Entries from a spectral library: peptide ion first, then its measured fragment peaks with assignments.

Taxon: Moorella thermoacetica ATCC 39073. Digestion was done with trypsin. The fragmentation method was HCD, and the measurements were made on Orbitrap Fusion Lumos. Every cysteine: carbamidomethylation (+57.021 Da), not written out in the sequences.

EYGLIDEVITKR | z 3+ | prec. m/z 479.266
ion 110.07: 5
ion 120.08: 39
ion 129.10: 5
ion 130.09: 3
ion 136.08: 16 (imm Y)
ion 143.12: 11
ion 147.11: 6
ion 157.13: 3
ion 165.10: 27
ion 166.09: 3
ion 167.09: 4
ion 171.11: 3
ion 175.12: 15 (y1)
ion 178.25: 6
ion 185.17: 17
ion 187.14: 3
ion 197.16: 4
ion 199.18: 5
ion 201.12: 6
ion 213.16: 24
ion 214.16: 26
ion 217.08: 4
ion 219.08: 3
ion 229.12: 6
ion 242.08: 4
ion 245.08: 7
ion 247.11: 17
ion 259.11: 10
ion 265.12: 13 (a2)
ion 265.15: 15
ion 266.16: 25
ion 275.10: 8 (b2-H2O)
ion 276.13: 25
ion 308.71: 4 (y5^2)
ion 312.23: 3
ion 313.23: 4
ion 314.23: 5
ion 347.17: 12
ion 358.16: 4 (internal IDE)
ion 364.23: 5 (y6-H2O^2)
ion 368.23: 9
ion 373.23: 4 (y6^2)
ion 385.26: 19
ion 396.76: 9
ion 404.26: 11 (y3)
ion 417.21: 3
ion 418.24: 3
ion 430.75: 11 (y7^2)
ion 440.87: 5
ion 473.20: 3
ion 487.29: 17 (y8^2)
ion 498.34: 21
ion 517.35: 17 (y4)
ion 572.34: 5 (y10^2)
ion 575.75: 3
ion 611.42: 24
ion 616.42: 12 (y5)
ion 682.46: 100
ion 733.37: 3
ion 745.46: 11 (y6)
ion 793.50: 16
ion 810.51: 5
ion 860.48: 24 (y7)
ion 973.58: 5 (y8)
Conf.: firm, 99%

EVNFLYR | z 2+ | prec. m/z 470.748
ion 110.07: 8
ion 120.08: 10 (imm F)
ion 129.10: 15
ion 130.09: 14
ion 136.08: 10 (imm Y)
ion 143.12: 6
ion 147.11: 13
ion 157.13: 7
ion 169.13: 9
ion 175.12: 42 (y1)
ion 178.24: 9
ion 183.11: 44
ion 183.15: 15
ion 185.17: 27
ion 195.08: 5
ion 197.13: 9
ion 199.18: 13
ion 201.12: 53 (a2)
ion 211.11: 15 (b2-H2O)
ion 211.14: 8
ion 213.09: 6
ion 213.16: 17
ion 225.12: 6
ion 225.20: 13
ion 227.10: 10
ion 229.12: 10 (b2)
ion 230.11: 11
ion 234.12: 10
ion 240.10: 13
ion 241.08: 14
ion 242.15: 25
ion 253.19: 8
ion 258.11: 40
ion 260.20: 8
ion 321.16: 11 (y2-NH3)
ion 325.15: 27 (b3-H2O)
ion 338.18: 44 (y2)
ion 339.17: 6
ion 339.67: 10
ion 340.19: 9
ion 341.22: 21
ion 353.22: 10
ion 357.18: 9
ion 371.19: 19
ion 382.24: 9
ion 409.22: 9
ion 418.23: 33
ion 418.72: 17
ion 430.72: 6
ion 439.24: 36
ion 447.74: 7
ion 448.24: 100
ion 451.27: 45 (y3)
ion 461.25: 13
ion 509.71: 9
ion 510.20: 9
ion 518.71: 9
ion 559.35: 9
ion 561.26: 6
ion 598.34: 38 (y4)
ion 687.38: 7
ion 695.35: 16 (y5-NH3)
ion 712.38: 82 (y5)
ion 723.35: 10
Conf.: firm, 99%